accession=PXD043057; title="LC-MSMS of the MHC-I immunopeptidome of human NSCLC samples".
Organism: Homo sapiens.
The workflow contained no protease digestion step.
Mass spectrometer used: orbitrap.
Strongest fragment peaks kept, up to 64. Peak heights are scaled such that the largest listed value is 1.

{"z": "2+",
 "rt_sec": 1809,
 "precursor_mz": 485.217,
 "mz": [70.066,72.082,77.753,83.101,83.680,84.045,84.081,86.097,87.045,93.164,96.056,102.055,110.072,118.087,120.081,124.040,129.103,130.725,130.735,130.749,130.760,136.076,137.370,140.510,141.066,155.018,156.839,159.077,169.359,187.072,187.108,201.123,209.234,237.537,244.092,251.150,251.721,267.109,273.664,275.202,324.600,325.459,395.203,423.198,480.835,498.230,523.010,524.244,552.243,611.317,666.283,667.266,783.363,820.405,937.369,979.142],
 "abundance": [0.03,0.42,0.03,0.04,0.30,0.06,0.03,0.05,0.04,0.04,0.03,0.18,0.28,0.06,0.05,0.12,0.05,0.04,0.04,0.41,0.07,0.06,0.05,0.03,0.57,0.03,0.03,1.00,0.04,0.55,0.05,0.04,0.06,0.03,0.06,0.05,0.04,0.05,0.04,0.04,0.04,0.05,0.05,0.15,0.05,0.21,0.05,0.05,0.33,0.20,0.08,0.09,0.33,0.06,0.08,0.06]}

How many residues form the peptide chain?
9 residues long.

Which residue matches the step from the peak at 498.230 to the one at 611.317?
Observed difference: 113.087. Matching residue: leucine or isoleucine (L/I). Residue mass: 113.084.

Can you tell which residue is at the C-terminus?
The residue is valine (V).

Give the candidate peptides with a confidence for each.
1) GEGDIHENV (99%)

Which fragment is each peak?
Imm-V	72.082
Imm-E-H2O	84.045
Imm-L/I	86.097
Imm-E	102.055
Imm-H	110.072
y1	118.087
a2	159.077
b2	187.072
b3	244.092
internal IH	251.150
internal HE	267.109
internal GDIH	423.198
y4	498.230
y5	611.317
y7	783.363

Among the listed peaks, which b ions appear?
b2 and b3.

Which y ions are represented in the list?
y1, y4, y5 and y7.